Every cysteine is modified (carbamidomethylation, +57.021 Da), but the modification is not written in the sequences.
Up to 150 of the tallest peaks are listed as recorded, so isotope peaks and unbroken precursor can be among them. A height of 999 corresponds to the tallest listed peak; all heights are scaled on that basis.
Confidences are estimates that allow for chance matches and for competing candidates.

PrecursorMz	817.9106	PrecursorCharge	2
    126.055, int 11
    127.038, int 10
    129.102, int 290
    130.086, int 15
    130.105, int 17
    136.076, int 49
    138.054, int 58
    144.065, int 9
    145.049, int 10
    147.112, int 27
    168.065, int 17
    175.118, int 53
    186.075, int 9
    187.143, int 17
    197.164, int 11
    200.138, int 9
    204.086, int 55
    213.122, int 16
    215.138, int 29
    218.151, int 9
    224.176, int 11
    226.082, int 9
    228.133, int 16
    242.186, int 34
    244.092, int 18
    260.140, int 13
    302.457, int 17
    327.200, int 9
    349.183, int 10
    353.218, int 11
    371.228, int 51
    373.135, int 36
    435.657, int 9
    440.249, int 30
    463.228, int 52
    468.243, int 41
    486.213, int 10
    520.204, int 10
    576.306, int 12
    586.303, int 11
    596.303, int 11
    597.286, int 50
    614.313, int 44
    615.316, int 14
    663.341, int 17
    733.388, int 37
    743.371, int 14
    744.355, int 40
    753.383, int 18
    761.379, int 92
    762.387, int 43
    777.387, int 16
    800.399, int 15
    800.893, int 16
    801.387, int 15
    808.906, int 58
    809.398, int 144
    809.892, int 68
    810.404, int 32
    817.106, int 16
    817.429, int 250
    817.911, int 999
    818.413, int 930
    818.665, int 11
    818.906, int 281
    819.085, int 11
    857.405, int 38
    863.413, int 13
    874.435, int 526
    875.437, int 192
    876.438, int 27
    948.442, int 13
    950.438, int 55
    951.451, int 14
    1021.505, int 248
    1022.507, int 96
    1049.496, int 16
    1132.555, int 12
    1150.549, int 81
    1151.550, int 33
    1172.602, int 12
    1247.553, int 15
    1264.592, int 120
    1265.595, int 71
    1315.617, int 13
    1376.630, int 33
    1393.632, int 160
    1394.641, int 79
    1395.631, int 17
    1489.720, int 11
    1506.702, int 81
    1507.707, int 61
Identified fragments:
175.118	y1
349.183	y3
463.228	y4
576.306	y5
663.341	y6
777.387	y7
874.435	y8
1021.505	y9
1150.549	y10
1264.592	y11
1393.632	y12
1506.702	y13
242.186	b2
371.228	b3
614.313	b5
761.379	b6
1172.602	b10
857.405	y8-NH3
1247.553	y11-NH3
224.176	b2-H2O
353.218	b3-H2O
468.243	b4-NH3
596.303	b5-H2O
597.286	b5-NH3
743.371	b6-H2O
744.355	b6-NH3
733.388	a6
808.906	precursor-H2O++
809.398	precursor-NH3++
817.911	precursor++
200.138	internal IN-CO
226.082	internal EN-H2O
228.133	internal IN
244.092	internal EN
373.135	internal ENE
520.204	internal ENEF
615.316	b5 iso1
762.387	b6 iso1
809.892	precursor-NH3++ iso1
818.413	precursor++ iso1
875.437	y8 iso1
876.438	y8 iso2
1022.507	y9 iso1
1151.550	y10 iso1
1265.595	y11 iso1
1394.641	y12 iso1
1507.707	y13 iso1
Putative peptide: KLENEFPNSINSSR (prob. 0.99)
Elemental formula: C69H111N21O25
Theoretical neutral mass: 1633.8060 Da
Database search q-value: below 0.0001
Protein: (S)-3-amino-2-methylpropionate transaminase (A0A7M7LMN5)
Neutral mass: 1633.807 Da
Order taken from the database: none

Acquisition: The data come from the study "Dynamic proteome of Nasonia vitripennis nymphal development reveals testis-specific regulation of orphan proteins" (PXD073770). Sample: Nasonia vitripennis. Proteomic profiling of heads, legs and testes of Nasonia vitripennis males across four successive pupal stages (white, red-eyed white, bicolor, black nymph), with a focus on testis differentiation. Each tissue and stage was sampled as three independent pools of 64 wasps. The peptides result from digestion with trypsin. Spectra were acquired on Q Exactive HF.